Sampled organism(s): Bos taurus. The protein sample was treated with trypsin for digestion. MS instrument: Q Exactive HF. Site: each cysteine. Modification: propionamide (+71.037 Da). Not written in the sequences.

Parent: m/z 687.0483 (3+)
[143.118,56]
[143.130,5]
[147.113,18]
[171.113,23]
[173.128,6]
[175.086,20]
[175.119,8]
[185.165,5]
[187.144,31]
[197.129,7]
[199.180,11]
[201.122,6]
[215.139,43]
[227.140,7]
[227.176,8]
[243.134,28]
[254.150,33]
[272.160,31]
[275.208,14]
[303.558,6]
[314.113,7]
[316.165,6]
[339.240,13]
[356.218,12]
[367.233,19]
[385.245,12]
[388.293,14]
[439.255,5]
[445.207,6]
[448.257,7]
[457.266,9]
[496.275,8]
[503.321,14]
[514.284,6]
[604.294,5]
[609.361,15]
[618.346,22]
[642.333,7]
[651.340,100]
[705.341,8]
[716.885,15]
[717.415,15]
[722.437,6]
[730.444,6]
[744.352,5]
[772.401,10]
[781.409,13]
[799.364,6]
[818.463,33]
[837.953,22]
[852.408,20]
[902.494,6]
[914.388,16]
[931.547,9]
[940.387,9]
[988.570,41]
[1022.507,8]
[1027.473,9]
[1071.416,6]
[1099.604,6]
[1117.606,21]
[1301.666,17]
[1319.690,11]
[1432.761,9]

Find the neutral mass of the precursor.
2058.123 Da = 3 × (m/z − 1.00728).

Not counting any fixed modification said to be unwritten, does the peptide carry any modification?
Yes, the peptide is modified: oxidation on W8.

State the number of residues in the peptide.
Residues: 18.

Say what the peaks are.
y(1)+ +K at 147.113; y(2)+ +K at 275.208; y(3)+ +I at 388.293; y(4)+ +D at 503.321; y(5)+ +D at 618.346; y(6)+ +V at 717.415; y(7)+ +T at 818.463; y(8)+ +L at 931.547; y(9)+ +G at 988.570; y(10)+ +E at 1117.606; y(11)+ +W[+15.9949] at 1319.690; y(12)+ +L at 1432.761; y(12)++ at 716.885; y(13)++ +E at 781.409; y(14)++ +I at 837.953; b(2)+ +GL at 171.113; b(3)+ +T at 272.160; b(4)+ +L at 385.245; y(10)-H2O+ at 1099.604; y(11)-H2O+ at 1301.666; y(11)-H2O++ at 651.340; y(13)-H2O++ at 772.401; b(3)-H2O+ at 254.150; b(4)-H2O+ at 367.233; b(6)-H2O+ at 609.361; a(2)+ at 143.118; internal-TV-CO at 173.128; internal-LT-CO at 187.144; internal-LT-H2O at 197.129; internal-LI-CO at 199.180; internal-TV at 201.122; internal-LT at 215.139; internal-LI at 227.176; internal-IE at 243.134; internal-LW[+15.9949] at 316.165; internal-LIE at 356.218; internal-ELW[+15.9949] at 445.207; internal-TLIE at 457.266

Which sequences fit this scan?
GLTLIELW[+15.9949]EGLTVDDIKK
Posterior probability: 0.90

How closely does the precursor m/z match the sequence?
The calculated m/z equals 687.0489; accordingly, the error equals -0.9 ppm.

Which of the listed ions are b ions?
b2, b3 and b4.